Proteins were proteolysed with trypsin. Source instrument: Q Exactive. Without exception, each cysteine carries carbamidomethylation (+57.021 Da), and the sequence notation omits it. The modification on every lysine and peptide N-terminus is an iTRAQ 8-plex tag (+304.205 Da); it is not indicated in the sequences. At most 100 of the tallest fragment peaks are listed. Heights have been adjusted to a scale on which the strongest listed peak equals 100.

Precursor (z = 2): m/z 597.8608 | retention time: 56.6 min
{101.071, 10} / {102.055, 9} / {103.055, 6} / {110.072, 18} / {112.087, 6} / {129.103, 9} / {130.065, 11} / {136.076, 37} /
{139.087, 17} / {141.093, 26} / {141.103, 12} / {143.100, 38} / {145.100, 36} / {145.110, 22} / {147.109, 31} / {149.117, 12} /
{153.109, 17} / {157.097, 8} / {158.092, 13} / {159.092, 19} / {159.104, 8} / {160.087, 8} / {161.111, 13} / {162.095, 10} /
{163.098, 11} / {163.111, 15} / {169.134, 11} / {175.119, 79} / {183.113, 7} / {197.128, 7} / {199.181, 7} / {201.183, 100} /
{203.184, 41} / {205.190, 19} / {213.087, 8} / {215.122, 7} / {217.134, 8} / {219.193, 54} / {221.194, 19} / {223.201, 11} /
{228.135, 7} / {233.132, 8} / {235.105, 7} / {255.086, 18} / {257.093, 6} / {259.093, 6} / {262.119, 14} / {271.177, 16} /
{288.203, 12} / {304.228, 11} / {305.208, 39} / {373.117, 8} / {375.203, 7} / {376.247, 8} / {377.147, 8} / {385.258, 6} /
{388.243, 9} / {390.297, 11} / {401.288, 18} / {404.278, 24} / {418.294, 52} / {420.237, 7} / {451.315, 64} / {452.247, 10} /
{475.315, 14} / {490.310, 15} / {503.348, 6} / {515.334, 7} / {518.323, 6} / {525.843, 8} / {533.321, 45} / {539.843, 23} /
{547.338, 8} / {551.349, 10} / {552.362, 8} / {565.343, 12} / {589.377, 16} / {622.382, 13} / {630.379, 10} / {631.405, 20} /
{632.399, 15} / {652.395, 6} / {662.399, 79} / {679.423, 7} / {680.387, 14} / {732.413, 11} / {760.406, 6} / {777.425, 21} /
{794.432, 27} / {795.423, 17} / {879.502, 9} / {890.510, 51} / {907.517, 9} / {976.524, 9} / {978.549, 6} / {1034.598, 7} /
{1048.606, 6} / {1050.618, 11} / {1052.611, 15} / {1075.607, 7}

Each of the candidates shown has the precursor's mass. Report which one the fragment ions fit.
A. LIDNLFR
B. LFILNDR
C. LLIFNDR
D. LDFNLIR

Option: D; peptide: LDFNLIR. b and y ion matches: 3 for A, 3 for B, 3 for C and 11 for D.

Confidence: 99%
Fragment matches: 175.119 is y1, 288.203 is y2, 401.288 is y3, 515.334 is y4, 662.399 is y5, 777.425 is y6, 418.294 is b1, 533.321 is b2, 680.387 is b3, 794.432 is b4, 907.517 is b5, 158.092 is y1-NH3, 271.177 is y2-NH3, 760.406 is y6-NH3, 390.297 is a1, 652.395 is a3, 375.203 is internal-FNL, 377.147 is internal-DFN, 112.087 is imm. R-NH3